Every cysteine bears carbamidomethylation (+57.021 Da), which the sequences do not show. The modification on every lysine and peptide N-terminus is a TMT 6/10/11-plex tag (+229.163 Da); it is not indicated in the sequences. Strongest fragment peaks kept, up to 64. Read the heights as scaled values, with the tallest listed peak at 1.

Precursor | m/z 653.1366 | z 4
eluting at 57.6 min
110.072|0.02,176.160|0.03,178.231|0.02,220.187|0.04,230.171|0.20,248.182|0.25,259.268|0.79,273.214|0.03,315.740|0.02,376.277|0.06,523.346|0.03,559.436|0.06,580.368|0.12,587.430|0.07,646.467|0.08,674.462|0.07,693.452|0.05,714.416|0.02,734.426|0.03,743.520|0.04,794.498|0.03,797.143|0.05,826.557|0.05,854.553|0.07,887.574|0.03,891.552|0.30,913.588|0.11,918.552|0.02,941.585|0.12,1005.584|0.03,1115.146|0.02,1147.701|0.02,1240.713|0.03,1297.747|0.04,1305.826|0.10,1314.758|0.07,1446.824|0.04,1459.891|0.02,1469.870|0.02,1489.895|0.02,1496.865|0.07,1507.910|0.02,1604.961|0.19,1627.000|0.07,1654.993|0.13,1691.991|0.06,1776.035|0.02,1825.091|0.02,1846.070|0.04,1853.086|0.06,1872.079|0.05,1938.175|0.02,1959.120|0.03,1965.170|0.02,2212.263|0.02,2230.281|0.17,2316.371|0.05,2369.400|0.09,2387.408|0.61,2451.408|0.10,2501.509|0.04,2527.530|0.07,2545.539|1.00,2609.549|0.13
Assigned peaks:
ion	m/z
y1 +K	376.277
y2 +F	523.346
y3 +G	580.368
y4 +L	693.452
y5 +T	794.498
y6 +P	891.552
y8 +GK	1305.826
y9 +W(ox)	1507.910
y10 +P	1604.961
y11 +S	1691.991
b1 +K	587.430
b2 +S	674.462
b4 +PM(ox)	918.552
b5 +S	1005.584
y9-18	1489.895
y13-64	1872.079
y14-64	1959.120
b4-64	854.553
b5-64	941.585
b7-64	1240.713
b9-64	1654.993
b11-64	1853.086
a1	559.436
a2	646.467
a3	743.520
precursor	2609.549
internal PW(ox)GK	714.416
tag ion	230.171
Candidate sequences: {"KSPM(ox)SPW(ox)GKPTLGFK": 0.70}

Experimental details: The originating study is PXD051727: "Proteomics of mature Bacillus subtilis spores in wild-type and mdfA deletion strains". This one is from Bacillus subtilis PY79. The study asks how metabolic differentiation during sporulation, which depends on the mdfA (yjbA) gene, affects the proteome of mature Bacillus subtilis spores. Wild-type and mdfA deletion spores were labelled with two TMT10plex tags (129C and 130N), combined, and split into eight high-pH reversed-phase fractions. Proteolysis was carried out with trypsin. Analysis was carried out on Orbitrap Fusion.